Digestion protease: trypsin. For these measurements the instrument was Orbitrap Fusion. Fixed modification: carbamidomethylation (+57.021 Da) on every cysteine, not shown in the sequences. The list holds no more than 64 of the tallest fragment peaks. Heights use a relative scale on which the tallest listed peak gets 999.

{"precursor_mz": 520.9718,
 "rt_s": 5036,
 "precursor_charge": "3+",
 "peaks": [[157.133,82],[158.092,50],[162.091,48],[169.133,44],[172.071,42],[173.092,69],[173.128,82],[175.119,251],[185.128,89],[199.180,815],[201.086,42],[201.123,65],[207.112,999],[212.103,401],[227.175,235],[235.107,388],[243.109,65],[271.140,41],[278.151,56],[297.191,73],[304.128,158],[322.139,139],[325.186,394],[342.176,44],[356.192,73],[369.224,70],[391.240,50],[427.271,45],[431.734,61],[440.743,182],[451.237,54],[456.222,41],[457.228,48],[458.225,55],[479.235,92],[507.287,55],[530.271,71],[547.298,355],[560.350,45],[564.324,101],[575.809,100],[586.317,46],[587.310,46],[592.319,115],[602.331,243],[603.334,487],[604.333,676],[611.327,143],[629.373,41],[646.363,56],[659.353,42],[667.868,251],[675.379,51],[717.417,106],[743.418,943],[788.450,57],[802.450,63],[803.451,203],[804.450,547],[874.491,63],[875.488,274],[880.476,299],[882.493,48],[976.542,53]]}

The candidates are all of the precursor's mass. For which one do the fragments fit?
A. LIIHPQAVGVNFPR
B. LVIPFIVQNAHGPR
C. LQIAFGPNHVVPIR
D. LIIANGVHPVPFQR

Chosen: D (LIIANGVHPVPFQR). b and y ions matched in the spectrum: 5 for A, 1 for B, 1 for C and 10 for D.

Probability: 99%
Peak identities: 158.092 [y1-NH3], 175.119 [y1], 199.180 [a2], 227.175 [b2], 243.109 [internal ANG], 271.140 [internal NGV], 342.176 [internal ANGV], 356.192 [internal IANG], 440.743 [y7^2+], 530.271 [y4-NH3], 547.298 [y4], 575.809 [y10^2+], 611.327 [y11^2+], 646.363 [y5], 659.353 [y12-NH3^2+], 667.868 [y12^2+], 743.418 [y6], 880.476 [y7]